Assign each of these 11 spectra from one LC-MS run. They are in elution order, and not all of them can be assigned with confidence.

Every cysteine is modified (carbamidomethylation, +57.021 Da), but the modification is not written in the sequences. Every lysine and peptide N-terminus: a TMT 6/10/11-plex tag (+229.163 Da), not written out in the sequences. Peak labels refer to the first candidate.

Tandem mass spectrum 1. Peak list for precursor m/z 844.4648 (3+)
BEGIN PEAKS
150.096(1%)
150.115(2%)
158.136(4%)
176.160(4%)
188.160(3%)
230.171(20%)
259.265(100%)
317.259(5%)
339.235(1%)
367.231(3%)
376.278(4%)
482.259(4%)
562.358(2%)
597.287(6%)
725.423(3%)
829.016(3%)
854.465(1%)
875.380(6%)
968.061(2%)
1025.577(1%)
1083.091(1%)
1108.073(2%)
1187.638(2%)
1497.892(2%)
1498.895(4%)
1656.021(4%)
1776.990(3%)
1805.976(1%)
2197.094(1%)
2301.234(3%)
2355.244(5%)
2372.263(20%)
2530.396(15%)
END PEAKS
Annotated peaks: {"230.171": "tag ion", "339.235": "a1+", "367.231": "b1+", "376.278": "y1+", "482.259": "b2+", "562.358": "y2+", "597.287": "b3+", "725.423": "y3+", "854.465": "y4+", "875.380": "b5+", "1656.021": "y7+", "1805.976": "b9+", "2530.396": "precursor+"}
Peptide call: HDDYDSKKEYWK at M+1, probability 0.99
Backbone bonds with an ion: 8 of 11
Taxon: Bacillus subtilis

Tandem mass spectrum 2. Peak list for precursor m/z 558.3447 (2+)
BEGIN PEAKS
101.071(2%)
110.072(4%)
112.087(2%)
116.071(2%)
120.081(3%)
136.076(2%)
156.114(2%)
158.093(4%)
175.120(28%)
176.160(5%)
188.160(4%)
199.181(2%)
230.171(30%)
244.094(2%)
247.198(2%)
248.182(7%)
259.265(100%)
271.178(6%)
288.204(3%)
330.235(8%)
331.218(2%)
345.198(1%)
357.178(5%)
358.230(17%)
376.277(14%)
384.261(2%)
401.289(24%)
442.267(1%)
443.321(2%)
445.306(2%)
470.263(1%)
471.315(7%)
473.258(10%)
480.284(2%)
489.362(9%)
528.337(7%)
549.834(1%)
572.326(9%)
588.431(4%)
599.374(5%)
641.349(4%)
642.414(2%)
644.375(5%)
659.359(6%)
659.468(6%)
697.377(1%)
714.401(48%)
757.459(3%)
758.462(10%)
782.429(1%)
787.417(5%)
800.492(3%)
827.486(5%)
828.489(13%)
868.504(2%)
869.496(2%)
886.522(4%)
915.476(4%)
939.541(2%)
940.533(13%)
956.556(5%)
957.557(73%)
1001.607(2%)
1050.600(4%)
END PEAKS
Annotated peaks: {"101.071": "immonium Q", "112.087": "immonium R-NH3", "158.093": "y1-NH3+", "175.120": "y1+", "230.171": "tag ion", "244.094": "int GAD", "271.178": "y2-NH3+", "288.204": "y2+", "330.235": "a1+", "357.178": "int LGAD", "358.230": "b1+", "384.261": "y3-NH3+", "401.289": "y3+", "443.321": "a2+", "471.315": "b2+", "528.337": "b3+", "599.374": "b4+", "644.375": "y6+", "697.377": "b5-NH3+", "714.401": "b5+", "757.459": "y7+", "758.462": "y7+ isotope", "827.486": "b6+", "828.489": "b6+ isotope"}
Peptide call: QLGADILR at M+1, probability 0.99
Backbone bonds with an ion: 7 of 7
Taxon: Bacillus subtilis

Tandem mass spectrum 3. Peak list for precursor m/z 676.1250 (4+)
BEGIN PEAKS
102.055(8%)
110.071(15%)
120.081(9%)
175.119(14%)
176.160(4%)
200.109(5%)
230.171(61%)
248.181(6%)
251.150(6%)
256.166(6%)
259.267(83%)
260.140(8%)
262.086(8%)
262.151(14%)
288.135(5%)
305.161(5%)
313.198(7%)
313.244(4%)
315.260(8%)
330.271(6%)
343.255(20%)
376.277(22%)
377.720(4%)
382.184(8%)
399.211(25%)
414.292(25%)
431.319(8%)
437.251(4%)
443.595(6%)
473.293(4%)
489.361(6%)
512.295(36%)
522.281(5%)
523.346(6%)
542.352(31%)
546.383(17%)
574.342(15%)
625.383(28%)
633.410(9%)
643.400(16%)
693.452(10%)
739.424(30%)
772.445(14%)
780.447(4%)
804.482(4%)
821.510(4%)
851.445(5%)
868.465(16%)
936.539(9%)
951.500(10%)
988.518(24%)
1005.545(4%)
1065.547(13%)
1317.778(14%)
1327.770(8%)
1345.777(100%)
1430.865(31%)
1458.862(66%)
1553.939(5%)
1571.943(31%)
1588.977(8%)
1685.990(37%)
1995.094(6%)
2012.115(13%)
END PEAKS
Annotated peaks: {"102.055": "immonium E", "110.071": "immonium H", "175.119": "y1+", "200.109": "y3++", "230.171": "tag ion", "251.150": "int LH", "262.086": "int NM[+15.9949]", "262.151": "y2+", "313.198": "y5++", "315.260": "a1+", "343.255": "b1+", "382.184": "y3-NH3+", "399.211": "y3+", "414.292": "b2+", "473.293": "int DK", "512.295": "y4+", "542.352": "b3+", "574.342": "int TDK", "625.383": "y5+", "643.400": "b4+", "739.424": "y6+", "772.445": "b5+", "851.445": "y7-NH3+", "868.465": "y7+", "951.500": "y8-CH4SO+", "988.518": "b7+", "1065.547": "y9-CH4SO+", "1317.778": "a8+", "1327.770": "b8-H2O+", "1345.777": "b8+", "1430.865": "a9+", "1458.862": "b9+", "1553.939": "b10-H2O+", "1571.943": "b10+", "1685.990": "b11+", "2012.115": "b14-CH4SO+"}
Peptide call: IAQTETDKLLNM[+15.9949]ENILHSR at M+1, probability 0.99
Backbone bonds with an ion: 17 of 18
Taxon: Bacillus subtilis

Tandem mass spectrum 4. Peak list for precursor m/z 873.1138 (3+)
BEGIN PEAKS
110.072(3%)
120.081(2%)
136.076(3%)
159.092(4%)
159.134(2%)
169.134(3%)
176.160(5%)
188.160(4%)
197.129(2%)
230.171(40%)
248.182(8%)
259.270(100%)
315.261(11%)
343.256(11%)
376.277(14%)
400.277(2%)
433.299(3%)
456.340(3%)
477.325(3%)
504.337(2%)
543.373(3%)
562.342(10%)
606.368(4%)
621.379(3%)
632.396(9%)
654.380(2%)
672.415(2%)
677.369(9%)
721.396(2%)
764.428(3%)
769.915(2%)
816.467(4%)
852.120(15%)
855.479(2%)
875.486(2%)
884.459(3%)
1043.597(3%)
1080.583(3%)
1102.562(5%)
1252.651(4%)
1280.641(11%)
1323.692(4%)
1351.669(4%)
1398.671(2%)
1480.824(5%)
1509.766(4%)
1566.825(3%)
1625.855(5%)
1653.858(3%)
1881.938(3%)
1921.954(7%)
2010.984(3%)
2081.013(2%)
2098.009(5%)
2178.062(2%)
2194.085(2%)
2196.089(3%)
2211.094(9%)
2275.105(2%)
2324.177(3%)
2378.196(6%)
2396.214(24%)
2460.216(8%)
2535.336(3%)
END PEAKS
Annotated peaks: {"110.072": "immonium H", "136.076": "immonium Y", "159.092": "immonium W", "230.171": "tag ion", "315.261": "a1+", "343.256": "b1+", "376.277": "y1+", "400.277": "b2+", "477.325": "y2+", "606.368": "y3+", "721.396": "y4+", "764.428": "b6-H2O+", "884.459": "y5+", "1080.583": "y7+", "1252.651": "a10+", "1280.641": "b10+", "2081.013": "y16+", "2275.105": "y18+"}
Peptide call: LGHSGTIAYEAWPVYDETK + a sodium ion in place of a proton (+21.982 Da) (site open), probability 0.90
Taxon: Bacillus subtilis

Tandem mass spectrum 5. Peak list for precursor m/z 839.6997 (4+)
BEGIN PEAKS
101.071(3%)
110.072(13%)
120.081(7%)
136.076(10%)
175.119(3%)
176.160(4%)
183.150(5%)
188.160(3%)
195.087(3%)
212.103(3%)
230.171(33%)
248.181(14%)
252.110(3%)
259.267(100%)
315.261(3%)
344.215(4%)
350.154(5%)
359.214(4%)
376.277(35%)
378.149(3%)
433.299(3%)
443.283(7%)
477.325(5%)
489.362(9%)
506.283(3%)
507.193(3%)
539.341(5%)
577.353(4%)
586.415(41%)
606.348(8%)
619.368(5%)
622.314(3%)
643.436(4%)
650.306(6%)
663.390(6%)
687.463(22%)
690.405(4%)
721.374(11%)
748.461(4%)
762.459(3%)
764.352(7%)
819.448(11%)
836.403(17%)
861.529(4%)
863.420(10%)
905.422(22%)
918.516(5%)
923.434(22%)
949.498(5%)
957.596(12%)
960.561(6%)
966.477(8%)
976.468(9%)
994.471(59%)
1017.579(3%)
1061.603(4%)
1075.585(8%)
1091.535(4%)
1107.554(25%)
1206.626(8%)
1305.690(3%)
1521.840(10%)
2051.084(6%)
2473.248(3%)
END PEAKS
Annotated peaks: {"110.072": "immonium H", "136.076": "immonium Y", "230.171": "tag ion", "252.110": "int HN", "344.215": "b1+", "376.277": "y1+", "443.283": "b2+", "489.362": "y2+", "586.415": "y3+", "606.348": "b3+", "650.306": "int PAGTWH", "687.463": "y4+", "721.374": "b4+", "836.403": "b5+", "905.422": "b6-H2O+", "923.434": "b6+", "960.561": "y7+", "966.477": "a7+", "976.468": "b7-H2O+", "994.471": "b7+", "1075.585": "y8+", "1107.554": "b8+", "1206.626": "b9+", "1305.690": "b10+", "2051.084": "y17+"}
Peptide call: NVYDDSAIVVPAGTWHNVIN[+0.9840]TGN[+0.9840]TPLK, probability 0.70 / NVYDDSAIVVPAGTWHN[+0.9840]VINTGN[+0.9840]TPLK, probability 0.15 / NVYDDSAIVVPAGTWHNVINTGN[+0.9840]TPLK at M+1, probability 0.10
Taxon: Bacillus subtilis

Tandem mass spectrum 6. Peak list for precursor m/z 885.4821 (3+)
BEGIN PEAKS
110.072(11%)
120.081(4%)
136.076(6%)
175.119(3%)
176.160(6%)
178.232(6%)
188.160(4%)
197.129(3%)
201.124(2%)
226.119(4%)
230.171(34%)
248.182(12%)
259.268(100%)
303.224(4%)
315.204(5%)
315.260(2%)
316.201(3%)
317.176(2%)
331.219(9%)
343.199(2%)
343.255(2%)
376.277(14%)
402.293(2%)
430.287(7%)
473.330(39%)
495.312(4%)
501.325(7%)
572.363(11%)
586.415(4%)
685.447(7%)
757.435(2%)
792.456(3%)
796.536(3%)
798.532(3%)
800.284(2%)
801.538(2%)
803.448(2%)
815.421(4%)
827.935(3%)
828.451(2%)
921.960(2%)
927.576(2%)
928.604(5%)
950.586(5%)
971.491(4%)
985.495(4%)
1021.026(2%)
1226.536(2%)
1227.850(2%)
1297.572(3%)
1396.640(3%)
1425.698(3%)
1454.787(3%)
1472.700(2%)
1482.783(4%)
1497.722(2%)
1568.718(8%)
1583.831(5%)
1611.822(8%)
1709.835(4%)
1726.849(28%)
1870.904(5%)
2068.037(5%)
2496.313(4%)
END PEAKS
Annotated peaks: {"136.076": "immonium Y", "230.171": "tag ion", "303.224": "a1+", "331.219": "b1+", "343.199": "int GSVV", "376.277": "y1+", "402.293": "a2+", "430.287": "b2+", "473.330": "y2+", "501.325": "b3+", "572.363": "b4+", "586.415": "y3+", "685.447": "b5+", "798.532": "b6+", "928.604": "y7+", "1454.787": "a11+", "1482.783": "b11+", "1583.831": "a12+", "1611.822": "b12+", "1709.835": "b13-NH3+", "1726.849": "b13+", "1870.904": "b15+"}
Peptide call: TVAAILENYQQEDGSVVIPK with a sodium ion in place of a proton (+21.982 Da); the site is not settled, probability 0.90
Taxon: Bacillus subtilis

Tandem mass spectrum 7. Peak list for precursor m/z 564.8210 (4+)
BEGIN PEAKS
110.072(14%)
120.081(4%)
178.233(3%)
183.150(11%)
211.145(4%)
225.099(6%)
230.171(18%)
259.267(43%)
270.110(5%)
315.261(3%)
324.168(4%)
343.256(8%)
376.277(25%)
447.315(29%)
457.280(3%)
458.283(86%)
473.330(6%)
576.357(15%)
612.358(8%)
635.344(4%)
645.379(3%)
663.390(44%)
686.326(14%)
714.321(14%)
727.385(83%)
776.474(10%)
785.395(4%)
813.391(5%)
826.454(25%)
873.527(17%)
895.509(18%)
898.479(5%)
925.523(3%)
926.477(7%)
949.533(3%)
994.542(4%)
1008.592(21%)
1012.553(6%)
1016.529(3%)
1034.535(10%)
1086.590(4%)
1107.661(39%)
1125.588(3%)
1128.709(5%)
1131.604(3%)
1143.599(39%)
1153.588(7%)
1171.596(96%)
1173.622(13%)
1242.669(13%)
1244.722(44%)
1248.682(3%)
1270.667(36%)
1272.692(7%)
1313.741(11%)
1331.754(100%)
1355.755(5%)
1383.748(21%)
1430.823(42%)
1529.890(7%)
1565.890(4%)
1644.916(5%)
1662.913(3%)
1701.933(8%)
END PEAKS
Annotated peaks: -
Peptide call: unidentified

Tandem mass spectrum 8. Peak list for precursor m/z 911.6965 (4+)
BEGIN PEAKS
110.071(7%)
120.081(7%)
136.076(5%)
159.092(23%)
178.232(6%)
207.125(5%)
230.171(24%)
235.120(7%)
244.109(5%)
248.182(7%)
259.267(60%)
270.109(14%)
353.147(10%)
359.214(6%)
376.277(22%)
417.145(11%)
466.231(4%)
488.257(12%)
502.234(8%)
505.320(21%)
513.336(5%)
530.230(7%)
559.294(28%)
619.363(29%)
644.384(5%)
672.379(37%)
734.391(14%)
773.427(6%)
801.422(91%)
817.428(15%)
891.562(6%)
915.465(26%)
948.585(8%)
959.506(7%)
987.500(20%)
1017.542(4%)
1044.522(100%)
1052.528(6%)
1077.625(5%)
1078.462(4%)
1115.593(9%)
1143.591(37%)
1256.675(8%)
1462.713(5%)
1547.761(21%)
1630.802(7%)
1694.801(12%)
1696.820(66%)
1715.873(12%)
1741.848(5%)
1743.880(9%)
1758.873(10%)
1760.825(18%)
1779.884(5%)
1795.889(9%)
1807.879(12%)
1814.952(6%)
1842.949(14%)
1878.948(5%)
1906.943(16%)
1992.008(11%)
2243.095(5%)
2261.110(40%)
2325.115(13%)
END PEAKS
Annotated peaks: {"110.071": "immonium H", "120.081": "immonium F", "159.092": "immonium W", "207.125": "int PH-CO", "230.171": "tag ion", "235.120": "int PH", "244.109": "int WG", "359.214": "b1+", "376.277": "y1+", "488.257": "b2+", "505.320": "y2+", "559.294": "b3+", "619.363": "y3+", "644.384": "a4+", "672.379": "b4+", "773.427": "a5+", "801.422": "b5+", "959.506": "a6+", "987.500": "b6+", "1044.522": "b7+", "1115.593": "a8+", "1143.591": "b8+", "1256.675": "b9+", "1906.943": "b15+"}
Peptide call: EEALEWGVLPGDMIVPHFEFTVM[+15.9949]NNEK + a potassium ion in place of a proton (+37.956 Da) (site open), probability 0.80 / EEALEWGVLPGDM[+15.9949]IVPHFEFTVMNNEK with a potassium ion in place of a proton (+37.956 Da); the site is not settled, probability 0.05
Too few site-determining ions to place the modification firmly.
Taxon: Bacillus subtilis

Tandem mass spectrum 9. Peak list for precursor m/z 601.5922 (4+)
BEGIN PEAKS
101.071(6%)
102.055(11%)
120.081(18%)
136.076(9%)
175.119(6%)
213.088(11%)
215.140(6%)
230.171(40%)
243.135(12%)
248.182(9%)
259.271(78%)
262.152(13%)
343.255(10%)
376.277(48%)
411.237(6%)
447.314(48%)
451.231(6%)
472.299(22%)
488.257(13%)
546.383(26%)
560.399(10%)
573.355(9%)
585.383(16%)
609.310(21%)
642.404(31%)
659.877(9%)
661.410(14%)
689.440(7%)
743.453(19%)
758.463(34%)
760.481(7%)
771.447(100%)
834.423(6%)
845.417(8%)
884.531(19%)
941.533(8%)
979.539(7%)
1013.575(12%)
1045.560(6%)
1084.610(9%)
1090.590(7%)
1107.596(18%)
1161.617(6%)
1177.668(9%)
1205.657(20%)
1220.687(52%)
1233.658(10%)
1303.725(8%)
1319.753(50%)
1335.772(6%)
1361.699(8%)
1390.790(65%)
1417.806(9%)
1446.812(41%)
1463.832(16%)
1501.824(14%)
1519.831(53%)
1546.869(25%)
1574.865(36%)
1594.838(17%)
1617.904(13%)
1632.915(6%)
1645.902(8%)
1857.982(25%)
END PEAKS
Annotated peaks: -
Peptide call: no peptide assigned

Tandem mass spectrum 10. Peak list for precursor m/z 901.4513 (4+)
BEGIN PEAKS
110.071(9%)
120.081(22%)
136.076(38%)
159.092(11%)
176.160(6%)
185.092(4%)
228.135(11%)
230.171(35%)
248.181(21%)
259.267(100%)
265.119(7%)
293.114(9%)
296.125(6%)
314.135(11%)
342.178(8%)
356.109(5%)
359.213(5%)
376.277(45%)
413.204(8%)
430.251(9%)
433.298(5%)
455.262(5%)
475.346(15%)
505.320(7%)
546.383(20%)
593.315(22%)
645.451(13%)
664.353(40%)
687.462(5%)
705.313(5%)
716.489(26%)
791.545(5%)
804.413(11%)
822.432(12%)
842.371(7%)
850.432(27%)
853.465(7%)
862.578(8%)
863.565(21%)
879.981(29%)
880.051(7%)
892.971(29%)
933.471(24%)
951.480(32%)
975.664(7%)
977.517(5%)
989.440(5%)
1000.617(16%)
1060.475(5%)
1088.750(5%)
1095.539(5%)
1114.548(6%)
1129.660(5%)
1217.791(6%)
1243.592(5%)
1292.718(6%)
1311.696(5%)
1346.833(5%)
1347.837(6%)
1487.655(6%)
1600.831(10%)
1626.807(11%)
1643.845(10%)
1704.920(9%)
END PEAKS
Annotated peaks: {"110.071": "immonium H", "120.081": "immonium F", "136.076": "immonium Y", "159.092": "immonium W", "185.092": "int PS", "230.171": "tag ion", "265.119": "int TY", "293.114": "int YE", "296.125": "int PSE-H2O", "314.135": "int PSE", "359.213": "b1+", "376.277": "y1+", "413.204": "int VPSE", "430.251": "b2+", "475.346": "y2+", "546.383": "y3+", "593.315": "b3+", "645.451": "y4+", "664.353": "b4+", "705.313": "int PSEVYE", "716.489": "y5+", "822.432": "a5+", "850.432": "b5+", "863.565": "y6+", "933.471": "b6-H2O+", "951.480": "b6+", "1000.617": "y7+", "1114.548": "b7+", "1129.660": "y8+", "1243.592": "b8+", "1292.718": "y9+", "1487.655": "b10+", "1704.920": "y13+"}
Peptide call: EAYAWTYEEDFYVPSEVYEHFAVAVK at M+2, probability 0.99
Backbone bonds with an ion: 19 of 25
Taxon: Bacillus subtilis

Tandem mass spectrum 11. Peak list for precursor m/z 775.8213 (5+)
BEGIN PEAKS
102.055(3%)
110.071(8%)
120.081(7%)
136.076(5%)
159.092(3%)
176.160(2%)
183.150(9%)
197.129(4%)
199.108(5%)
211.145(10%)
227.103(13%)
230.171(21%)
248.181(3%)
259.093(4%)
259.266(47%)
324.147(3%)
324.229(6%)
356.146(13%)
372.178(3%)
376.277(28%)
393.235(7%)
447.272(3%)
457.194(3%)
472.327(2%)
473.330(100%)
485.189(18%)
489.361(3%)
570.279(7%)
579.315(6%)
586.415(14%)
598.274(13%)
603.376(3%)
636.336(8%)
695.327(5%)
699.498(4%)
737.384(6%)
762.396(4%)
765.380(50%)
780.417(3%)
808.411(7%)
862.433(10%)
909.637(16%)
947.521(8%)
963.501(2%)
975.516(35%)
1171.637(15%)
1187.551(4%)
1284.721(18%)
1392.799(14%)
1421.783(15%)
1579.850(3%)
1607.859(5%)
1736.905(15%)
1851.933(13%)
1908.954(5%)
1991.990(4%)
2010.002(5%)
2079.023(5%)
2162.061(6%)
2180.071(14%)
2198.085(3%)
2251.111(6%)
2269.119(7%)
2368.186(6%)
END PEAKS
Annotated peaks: {"102.055": "immonium E", "110.071": "immonium H", "136.076": "immonium Y", "159.092": "immonium W", "183.150": "int PI-CO", "197.129": "int PV", "199.108": "int EP-CO", "211.145": "int PI", "227.103": "int EP", "230.171": "tag ion", "259.093": "int EE", "324.147": "int HW", "324.229": "int LPL", "356.146": "int PEE", "372.178": "int EEL", "376.277": "y1+", "393.235": "b1+", "447.272": "int PVIH", "473.330": "y2+", "485.189": "int PEEE", "579.315": "b2+", "586.415": "y3+", "598.274": "int PEEEL", "636.336": "b3+", "695.327": "int PEEELP", "699.498": "y4+", "737.384": "a4+", "762.396": "int PVIHWE", "765.380": "b4+", "862.433": "b5+", "909.637": "y6+", "947.521": "a6+", "975.516": "b6+", "1171.637": "b8+", "1284.721": "b9+", "1421.783": "b10+", "1607.859": "b11+", "1736.905": "b12+", "1851.933": "b13+", "1908.954": "b14+", "1991.990": "b15-H2O+", "2010.002": "b15+", "2079.023": "b16-H2O+", "2180.071": "b17-H2O+", "2198.085": "b17+", "2251.111": "b18-H2O+", "2269.119": "b18+", "2368.186": "b19+"}
Peptide call: YWGEPIPVIHWEDGTSTAVPEEELPLILPK at M+1, probability 0.99
Backbone bonds with an ion: 22 of 29
Taxon: Bacillus subtilis

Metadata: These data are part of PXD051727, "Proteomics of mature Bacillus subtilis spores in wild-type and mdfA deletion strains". The sample is from Bacillus subtilis PY79. Sample details: strain: PY79; material: mature spores; extract: high pH reversed-phase peptide fraction; fraction: 4. Digested with trypsin. Mass spectrometer used: Orbitrap Fusion.